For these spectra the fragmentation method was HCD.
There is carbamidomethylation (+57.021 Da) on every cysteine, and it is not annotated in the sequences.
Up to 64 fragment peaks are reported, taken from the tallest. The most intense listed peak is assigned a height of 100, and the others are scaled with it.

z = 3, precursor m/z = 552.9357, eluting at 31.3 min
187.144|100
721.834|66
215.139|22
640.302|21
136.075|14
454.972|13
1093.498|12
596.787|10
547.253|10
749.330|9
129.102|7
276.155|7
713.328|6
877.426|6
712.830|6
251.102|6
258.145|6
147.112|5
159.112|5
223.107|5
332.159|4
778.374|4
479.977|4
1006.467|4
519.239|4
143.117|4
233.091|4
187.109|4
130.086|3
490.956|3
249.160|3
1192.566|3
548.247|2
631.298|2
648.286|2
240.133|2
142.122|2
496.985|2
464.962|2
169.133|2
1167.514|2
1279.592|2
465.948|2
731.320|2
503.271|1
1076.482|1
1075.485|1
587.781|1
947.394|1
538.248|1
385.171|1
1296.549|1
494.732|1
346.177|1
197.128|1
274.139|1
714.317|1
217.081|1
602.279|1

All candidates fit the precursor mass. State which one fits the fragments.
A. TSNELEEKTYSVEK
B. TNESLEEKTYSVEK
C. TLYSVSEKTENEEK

C
The counts of b and y ions that match are 3 for A, 3 for B and 16 for C.

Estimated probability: 99%
Peak assignments: 129.102: y1-H2O; 130.086: y1-NH3; 136.075: imm. Y; 147.112: y1; 159.112: int. SV-CO; 187.109: int. SV; 187.144: a2; 197.128: b2-H2O; 215.139: b2; 217.081: int. SE; 223.107: int. YS-CO; 233.091: int. YS-H2O; 251.102: int. YS; 258.145: y2-H2O; 274.139: int. SVS; 276.155: y2; 494.732: y8-H2O++; 519.239: y4; 538.248: y9-H2O++; 547.253: y9++; 587.781: y10-H2O++; 596.787: y10++; 631.298: y11-H2O++; 640.302: y11++; 648.286: y5; 712.830: y12-H2O++; 713.328: y12-NH3++; 721.834: y12++; 731.320: y6-H2O; 749.330: y6; 778.374: y13++; 877.426: y7; 1006.467: y8; 1075.485: y9-H2O; 1076.482: y9-H2O iso1; 1093.498: y9; 1192.566: y10; 1279.592: y11